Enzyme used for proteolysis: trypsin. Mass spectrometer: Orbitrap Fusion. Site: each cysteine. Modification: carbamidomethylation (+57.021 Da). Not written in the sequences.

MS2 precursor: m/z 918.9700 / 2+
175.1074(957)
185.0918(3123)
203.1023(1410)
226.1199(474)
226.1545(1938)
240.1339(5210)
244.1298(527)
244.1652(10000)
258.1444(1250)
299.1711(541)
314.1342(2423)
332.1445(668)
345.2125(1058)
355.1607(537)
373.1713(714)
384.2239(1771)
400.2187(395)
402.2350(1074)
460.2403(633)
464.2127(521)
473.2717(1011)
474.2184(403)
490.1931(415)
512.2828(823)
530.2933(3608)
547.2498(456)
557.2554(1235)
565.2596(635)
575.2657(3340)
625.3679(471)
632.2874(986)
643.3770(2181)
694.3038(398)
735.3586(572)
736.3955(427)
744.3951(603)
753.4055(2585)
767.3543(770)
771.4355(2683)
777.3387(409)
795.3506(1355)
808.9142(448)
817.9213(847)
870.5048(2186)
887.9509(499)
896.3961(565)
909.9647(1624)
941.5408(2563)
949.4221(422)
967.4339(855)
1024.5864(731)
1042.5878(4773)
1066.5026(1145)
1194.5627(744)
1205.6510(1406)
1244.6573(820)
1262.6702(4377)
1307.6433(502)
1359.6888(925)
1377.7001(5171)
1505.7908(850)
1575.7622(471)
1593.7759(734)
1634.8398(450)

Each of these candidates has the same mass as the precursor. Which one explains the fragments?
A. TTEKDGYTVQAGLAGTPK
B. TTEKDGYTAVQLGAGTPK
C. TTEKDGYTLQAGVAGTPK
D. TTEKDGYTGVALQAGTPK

B, which is TTEKDGYTAVQLGAGTPK. Series b and y, matched ions: 23 for A, 29 for B, 21 for C and 21 for D.

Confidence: 0.99
Annotated peaks: 244.1652: y2 | 345.2125: y3 | 402.2350: y4 | 473.2717: y5 | 530.2933: y6 | 643.3770: y7 | 771.4355: y8 | 870.5048: y9 | 941.5408: y10 | 1042.5878: y11 | 1205.6510: y12 | 1262.6702: y13 | 1377.7001: y14 | 1505.7908: y15 | 753.4055: y15(2+) | 1634.8398: y16 | 817.9213: y16(2+) | 203.1023: b2 | 332.1445: b3 | 460.2403: b4 | 575.2657: b5 | 632.2874: b6 | 795.3506: b7 | 896.3961: b8 | 967.4339: b9 | 1066.5026: b10 | 1194.5627: b11 | 1307.6433: b12 | 1593.7759: b16 | 226.1545: y2-H2O | 384.2239: y4-H2O | 512.2828: y6-H2O | 625.3679: y7-H2O | 1024.5864: y11-H2O | 1244.6573: y13-H2O | 1359.6888: y14-H2O | 744.3951: y15-H2O(2+) | 808.9142: y16-H2O(2+) | 185.0918: b2-H2O | 314.1342: b3-H2O | 557.2554: b5-H2O | 777.3387: b7-H2O | 949.4221: b9-H2O | 1575.7622: b16-H2O | 175.1074: a2 | 767.3543: a7 | 909.9647: parent-H2O(2+) | 240.1339: internal EK-H2O | 244.1298: internal KD | 258.1444: internal EK | 299.1711: internal AVQ | 355.1607: internal EKD-H2O | 373.1713: internal EKD | 400.2187: internal TAVQ | 464.2127: internal KDGY | 474.2184: internal TEKD